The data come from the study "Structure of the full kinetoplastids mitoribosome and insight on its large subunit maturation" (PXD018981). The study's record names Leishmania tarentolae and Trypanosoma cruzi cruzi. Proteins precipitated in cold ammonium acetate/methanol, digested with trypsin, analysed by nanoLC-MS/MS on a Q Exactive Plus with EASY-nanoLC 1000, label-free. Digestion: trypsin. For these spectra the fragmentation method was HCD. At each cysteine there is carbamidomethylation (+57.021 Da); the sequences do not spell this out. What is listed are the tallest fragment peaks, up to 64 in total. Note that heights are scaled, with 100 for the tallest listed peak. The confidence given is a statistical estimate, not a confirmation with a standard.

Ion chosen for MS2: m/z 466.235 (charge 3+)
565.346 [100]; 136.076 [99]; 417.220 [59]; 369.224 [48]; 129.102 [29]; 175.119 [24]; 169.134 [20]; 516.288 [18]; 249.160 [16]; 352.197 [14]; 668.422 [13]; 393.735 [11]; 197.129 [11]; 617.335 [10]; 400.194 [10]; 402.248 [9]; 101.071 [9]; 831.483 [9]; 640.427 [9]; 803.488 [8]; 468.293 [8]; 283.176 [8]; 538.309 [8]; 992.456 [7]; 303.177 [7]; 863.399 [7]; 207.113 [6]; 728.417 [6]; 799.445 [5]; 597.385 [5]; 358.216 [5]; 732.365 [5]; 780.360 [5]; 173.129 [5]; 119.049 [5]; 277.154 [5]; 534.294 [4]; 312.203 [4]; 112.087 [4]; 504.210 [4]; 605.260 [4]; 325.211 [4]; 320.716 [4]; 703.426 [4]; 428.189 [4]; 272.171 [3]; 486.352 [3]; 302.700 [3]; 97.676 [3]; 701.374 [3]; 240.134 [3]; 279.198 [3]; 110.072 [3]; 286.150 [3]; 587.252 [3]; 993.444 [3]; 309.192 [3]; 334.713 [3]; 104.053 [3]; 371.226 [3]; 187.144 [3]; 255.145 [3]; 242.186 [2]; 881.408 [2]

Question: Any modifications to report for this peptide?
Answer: No, nothing to report.

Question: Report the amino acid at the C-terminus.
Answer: That is arginine (R).

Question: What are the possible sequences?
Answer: YLKEMDTVNQR (confident, 99%)

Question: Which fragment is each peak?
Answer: 136.08: Y immonium | 417.22: y3 | 175.12: y1 | 516.29: y4 | 249.16: a2 | 617.34: y5 | 400.19: y3-NH3 | 101.07: Q immonium | 992.46: y8 | 303.18: y2 | 863.40: y7 | 732.37: y6 | 780.36: b6 | 277.15: b2 | 534.29: b4 | 112.09: R-NH3 immonium | 504.21: internal-KEMD | 286.15: y2-NH3 | 104.05: M immonium | 881.41: b7

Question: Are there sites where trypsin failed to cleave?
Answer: Uncut after K3; total 1.

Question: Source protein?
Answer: Uncharacterized protein (LtaPh_3654300, A0A640KW84, Leishmania tarentolae), residues 295 to 305.